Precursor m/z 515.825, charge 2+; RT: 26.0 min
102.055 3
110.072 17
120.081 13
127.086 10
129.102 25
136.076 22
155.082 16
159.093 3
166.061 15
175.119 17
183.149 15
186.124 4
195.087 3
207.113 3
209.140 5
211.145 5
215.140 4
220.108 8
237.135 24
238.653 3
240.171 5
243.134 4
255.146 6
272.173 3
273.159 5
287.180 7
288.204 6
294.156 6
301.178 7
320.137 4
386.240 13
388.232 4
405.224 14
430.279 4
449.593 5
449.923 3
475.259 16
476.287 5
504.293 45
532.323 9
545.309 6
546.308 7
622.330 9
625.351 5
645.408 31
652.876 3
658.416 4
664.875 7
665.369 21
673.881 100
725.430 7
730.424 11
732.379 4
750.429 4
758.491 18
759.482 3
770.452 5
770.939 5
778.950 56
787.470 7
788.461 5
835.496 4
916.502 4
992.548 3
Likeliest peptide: SGKILFLPR - confident
Mods: none
Calculated monoisotopic mass: 1029.6335 Da
Explained intensity: 17%
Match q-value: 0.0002
Observed mass: 1029.635 Da
Fragment ions:
120.08 imm(F)
175.12 y1
255.15 b3-H2O
272.17 y2
273.16 b3
386.24 b4
532.32 y4
645.41 y5
758.49 y6
759.48 b7
Probably co-isolated: VHGPIPLPTRIEKFSVNR, charge 4, m/z 515.80; its peaks: b2 237.14, b3 294.16, y3 388.23, y4 475.26, b5 504.29, y5 622.33, y6 750.43, y8 992.55

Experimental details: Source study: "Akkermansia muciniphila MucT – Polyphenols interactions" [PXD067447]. The sample under study is from Akkermansia muciniphila ATCC BAA-835. Recorded for this sample: strain: MucT (ATCC BAA-835); material: cells; medium: basal medium; treatment: vehicle control; time: 12 h. Digestion enzyme: trypsin. MS instrument: Orbitrap Exploris 480 | fragmentation: HCD.